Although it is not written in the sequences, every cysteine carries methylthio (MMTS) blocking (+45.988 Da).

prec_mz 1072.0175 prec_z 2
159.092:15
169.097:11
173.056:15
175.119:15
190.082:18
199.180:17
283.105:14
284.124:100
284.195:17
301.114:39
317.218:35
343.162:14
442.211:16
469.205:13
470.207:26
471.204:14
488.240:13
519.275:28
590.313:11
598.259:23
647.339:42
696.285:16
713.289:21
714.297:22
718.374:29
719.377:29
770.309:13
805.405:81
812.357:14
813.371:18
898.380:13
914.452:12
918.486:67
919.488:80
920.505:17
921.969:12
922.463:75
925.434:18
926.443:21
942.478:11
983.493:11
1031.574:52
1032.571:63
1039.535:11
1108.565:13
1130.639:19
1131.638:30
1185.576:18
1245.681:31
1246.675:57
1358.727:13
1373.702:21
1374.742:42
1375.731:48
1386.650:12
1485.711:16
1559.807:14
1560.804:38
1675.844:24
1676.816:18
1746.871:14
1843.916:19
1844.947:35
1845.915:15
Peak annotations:
284.124: internal-PAD
805.405: y9
918.486: y10
1032.571: y11 13C
1031.574: y11
647.339: y7
301.114: b3
317.218: y3
1245.681: y13
718.374: y8
519.275: y5
470.207: internal-PADW
598.259: internal-PADWQ
713.289: internal-PADWQD
1130.639: y12
173.056: b2
159.092: imm W
1559.807: y15
343.162: internal-QDV
283.105: b3-H2O
770.309: b7
469.205: b5
898.380: b8
921.969: y18 2+
590.313: y6
Suggested sequence: DGQPADWQDVILSAGASDGIK
Estimated confidence: near certain
Mods: none
Elemental formula: C92H143N25O34
Monoisotopic mass: 2142.0229 Da
Precursor mass error: -1.2 ppm
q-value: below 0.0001
Protein: alanine transaminase (LOC103513332, A0A3Q0J6M8)
Protein positions: 159-179
Precursor neutral mass: 2142.020 Da

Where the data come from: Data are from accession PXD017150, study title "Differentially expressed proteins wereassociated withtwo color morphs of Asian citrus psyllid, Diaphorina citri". Sample source (organism): Diaphorina citri. Proteolytic enzyme: trypsin. Spectra from Q Exactive.